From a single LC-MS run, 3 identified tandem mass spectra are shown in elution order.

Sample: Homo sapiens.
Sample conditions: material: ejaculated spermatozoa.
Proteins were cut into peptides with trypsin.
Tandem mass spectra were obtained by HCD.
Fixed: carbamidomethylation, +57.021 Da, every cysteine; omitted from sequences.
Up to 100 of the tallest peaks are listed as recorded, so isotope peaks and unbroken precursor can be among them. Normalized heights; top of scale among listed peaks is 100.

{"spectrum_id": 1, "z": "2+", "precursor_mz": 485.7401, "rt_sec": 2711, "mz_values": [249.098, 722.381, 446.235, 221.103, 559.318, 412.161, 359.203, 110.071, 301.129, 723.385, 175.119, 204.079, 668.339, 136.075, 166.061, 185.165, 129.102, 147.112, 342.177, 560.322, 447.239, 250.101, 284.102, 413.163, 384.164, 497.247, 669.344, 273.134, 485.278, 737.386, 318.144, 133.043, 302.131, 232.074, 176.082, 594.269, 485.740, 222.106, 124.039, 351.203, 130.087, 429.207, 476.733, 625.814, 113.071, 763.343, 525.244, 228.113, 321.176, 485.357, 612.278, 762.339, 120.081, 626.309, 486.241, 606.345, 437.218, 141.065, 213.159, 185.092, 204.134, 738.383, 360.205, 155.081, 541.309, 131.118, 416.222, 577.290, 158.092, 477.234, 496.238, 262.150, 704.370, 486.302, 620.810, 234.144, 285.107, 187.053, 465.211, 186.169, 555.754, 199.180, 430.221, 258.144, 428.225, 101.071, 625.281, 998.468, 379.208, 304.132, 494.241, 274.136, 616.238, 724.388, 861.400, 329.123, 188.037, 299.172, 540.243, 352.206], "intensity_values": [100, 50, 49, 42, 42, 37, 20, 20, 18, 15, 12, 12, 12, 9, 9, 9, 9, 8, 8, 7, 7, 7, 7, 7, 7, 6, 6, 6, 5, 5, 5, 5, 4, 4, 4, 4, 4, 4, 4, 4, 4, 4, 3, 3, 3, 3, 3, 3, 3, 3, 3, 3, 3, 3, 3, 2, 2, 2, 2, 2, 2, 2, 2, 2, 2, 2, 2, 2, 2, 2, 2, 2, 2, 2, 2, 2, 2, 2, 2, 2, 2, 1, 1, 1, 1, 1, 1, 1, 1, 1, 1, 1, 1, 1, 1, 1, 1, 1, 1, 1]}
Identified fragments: 101.071 immonium Q, 110.071 immonium H, 136.075 immonium Y, 158.092 y1-NH3, 175.119 y1, 185.092 int SP, 221.103 a2, 222.106 a2 isotope, 232.074 b2-NH3, 249.098 b2, 250.101 b2 isotope, 262.150 y2, 273.134 int HY-CO, 274.136 int HY-CO isotope, 301.129 int HY, 302.131 int HY isotope, 342.177 y3-NH3, 359.203 y3, 360.205 y3 isotope, 384.164 a3, 412.161 b3, 413.163 b3 isotope, 428.225 y4-H2O, 429.207 y4-NH3, 430.221 y7^2, 446.235 y4, 447.239 y4 isotope, 476.733 parent-H2O^2, 477.234 parent-H2O^2 isotope, 485.740 parent^2, 486.241 parent^2 isotope, 497.247 a4, 525.244 b4, 541.309 y5-H2O, 559.318 y5, 560.322 y5 isotope, 594.269 b5-H2O, 612.278 b5, 704.370 y6-H2O, 722.381 y6, 723.385 y6 isotope, 724.388 y6 2nd isotope
Leading candidate: (-17.03)-QHYLSPSR, high, 99%
Chemical formula: C43H63N13O13; Bonds covered: 7 of 7; Protein's organism: Homo sapiens; Order taken from the database: none

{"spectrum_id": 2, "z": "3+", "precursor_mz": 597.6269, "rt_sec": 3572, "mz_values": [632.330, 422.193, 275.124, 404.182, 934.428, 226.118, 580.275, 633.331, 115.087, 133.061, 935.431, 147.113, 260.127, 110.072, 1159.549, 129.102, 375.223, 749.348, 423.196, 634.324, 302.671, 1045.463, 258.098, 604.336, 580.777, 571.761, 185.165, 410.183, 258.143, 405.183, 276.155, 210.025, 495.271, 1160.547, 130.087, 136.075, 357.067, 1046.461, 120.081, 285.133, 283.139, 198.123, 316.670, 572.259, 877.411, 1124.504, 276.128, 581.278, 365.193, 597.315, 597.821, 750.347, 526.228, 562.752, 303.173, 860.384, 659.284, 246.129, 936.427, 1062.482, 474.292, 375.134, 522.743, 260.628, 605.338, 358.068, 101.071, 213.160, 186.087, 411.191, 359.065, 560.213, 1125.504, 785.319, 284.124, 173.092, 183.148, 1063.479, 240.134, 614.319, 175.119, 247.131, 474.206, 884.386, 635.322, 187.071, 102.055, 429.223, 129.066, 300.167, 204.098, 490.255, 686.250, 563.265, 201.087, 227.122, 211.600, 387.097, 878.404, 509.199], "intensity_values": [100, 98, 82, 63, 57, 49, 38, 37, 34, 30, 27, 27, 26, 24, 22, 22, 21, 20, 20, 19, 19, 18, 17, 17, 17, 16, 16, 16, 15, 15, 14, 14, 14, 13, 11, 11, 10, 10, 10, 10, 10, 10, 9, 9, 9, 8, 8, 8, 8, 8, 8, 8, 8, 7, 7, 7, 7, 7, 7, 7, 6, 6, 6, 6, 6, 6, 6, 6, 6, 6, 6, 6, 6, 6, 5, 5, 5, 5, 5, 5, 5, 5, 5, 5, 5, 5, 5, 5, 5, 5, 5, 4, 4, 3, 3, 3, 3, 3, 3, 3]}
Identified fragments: 101.071 immonium Q, 102.055 immonium E, 110.072 immonium H, 120.081 immonium F, 129.102 y1-H2O, 130.087 y1-NH3, 147.113 y1, 186.087 int QG, 198.123 int PQ-CO, 211.600 b3^2, 226.118 int PQ, 227.122 int PQ isotope, 258.143 y2-H2O, 260.127 b4^2, 260.628 b4^2 isotope, 275.124 b2, 276.128 b2 isotope, 276.155 y2, 283.139 int PQG, 285.133 int HF, 316.670 b5^2, 365.193 b6^2, 375.134 int DCV, 375.223 y3, 404.182 b3-H2O, 405.183 b3-H2O isotope, 422.193 b3, 423.196 b3 isotope, 429.223 b7^2, 474.292 y4, 495.271 int HFPL, 522.743 y9-H2O^2, 526.228 int PQGQD, 571.761 y10-NH3^2, 572.259 y10-NH3^2 isotope, 580.275 y10^2, 580.777 y10^2 isotope, 581.278 y10^2 2nd isotope, 604.336 a5, 605.338 a5 isotope, 614.319 b5-H2O, 632.330 b5, 633.331 b5 isotope, 634.324 y5, 635.322 y5 isotope, 659.284 b11^2, 749.348 y6, 750.347 y6 isotope, 860.384 y7-NH3, 877.411 y7, 934.428 y8, 935.431 y8 isotope, 936.427 y8 2nd isotope, 1045.463 y9-NH3, 1046.461 y9-NH3 isotope, 1062.482 y9, 1063.479 y9 isotope, 1159.549 y10, 1160.547 y10 isotope
Leading candidate: HHFPLPQGQDCVVEK, high, 99%
Chemical formula: C79H119N23O23S; Bonds covered: 13 of 14; Protein's organism: Homo sapiens; Order taken from the database: none

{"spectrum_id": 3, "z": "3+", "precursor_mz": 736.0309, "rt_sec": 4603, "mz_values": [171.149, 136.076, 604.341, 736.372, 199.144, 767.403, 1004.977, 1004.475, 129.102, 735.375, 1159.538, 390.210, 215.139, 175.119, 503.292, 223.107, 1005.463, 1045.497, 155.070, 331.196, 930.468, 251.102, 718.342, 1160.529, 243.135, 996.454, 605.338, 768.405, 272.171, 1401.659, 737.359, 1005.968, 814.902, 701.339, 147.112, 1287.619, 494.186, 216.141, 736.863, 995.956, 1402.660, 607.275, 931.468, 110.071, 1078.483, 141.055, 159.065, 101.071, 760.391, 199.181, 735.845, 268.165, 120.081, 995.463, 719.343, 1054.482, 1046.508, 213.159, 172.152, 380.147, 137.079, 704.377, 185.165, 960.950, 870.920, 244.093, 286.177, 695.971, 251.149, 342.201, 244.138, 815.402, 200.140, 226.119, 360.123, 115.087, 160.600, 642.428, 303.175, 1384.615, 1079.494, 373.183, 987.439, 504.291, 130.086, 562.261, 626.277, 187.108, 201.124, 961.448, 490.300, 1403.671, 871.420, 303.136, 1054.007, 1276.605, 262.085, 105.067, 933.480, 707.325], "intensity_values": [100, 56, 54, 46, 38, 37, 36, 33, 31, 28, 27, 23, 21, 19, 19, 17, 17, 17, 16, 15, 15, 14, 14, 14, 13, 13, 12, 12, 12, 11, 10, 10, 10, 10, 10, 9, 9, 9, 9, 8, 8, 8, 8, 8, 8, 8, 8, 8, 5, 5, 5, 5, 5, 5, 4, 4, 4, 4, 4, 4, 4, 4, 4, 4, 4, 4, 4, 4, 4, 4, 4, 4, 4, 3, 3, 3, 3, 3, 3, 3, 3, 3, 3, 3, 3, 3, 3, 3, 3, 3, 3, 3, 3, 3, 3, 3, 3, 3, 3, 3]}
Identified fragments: 101.071 immonium Q, 136.076 immonium Y, 137.079 immonium Y isotope, 171.149 a2, 172.152 a2 isotope, 175.119 y1, 187.108 int VS, 199.144 b2, 201.124 int IS, 215.139 int TI, 223.107 int SY-CO, 244.093 int EN, 251.102 int SY, 268.165 b3-H2O, 286.177 b3, 303.175 y2, 373.183 y3-NH3, 380.147 int SYE, 390.210 y3, 494.186 int SYEN, 503.292 y4, 504.291 y4 isotope, 604.341 y5, 701.339 y11^2, 767.403 y6, 768.405 y6 isotope, 814.902 y13^2, 815.402 y13^2 isotope, 870.920 y14-NH3^2, 871.420 y14-NH3^2 isotope, 930.468 y7, 931.468 y7 isotope, 960.950 y15^2, 961.448 y15^2 isotope, 995.463 y16-H2O^2, 995.956 y16-NH3^2, 996.454 y16-NH3^2 isotope, 1004.475 y16^2, 1004.977 y16^2 isotope, 1045.497 y8, 1046.508 y8 isotope, 1054.007 y17^2, 1159.538 y9, 1276.605 b11, 1287.619 y10, 1401.659 y11, 1402.660 y11 isotope, 1403.671 y11 2nd isotope
Leading candidate: VVSYENINKNDYYTISQR, high, 99%
Chemical formula: C97H148N26O33; Bonds covered: 15 of 17; Protein's organism: Homo sapiens; Order taken from the database: Y4-E5, N6-I7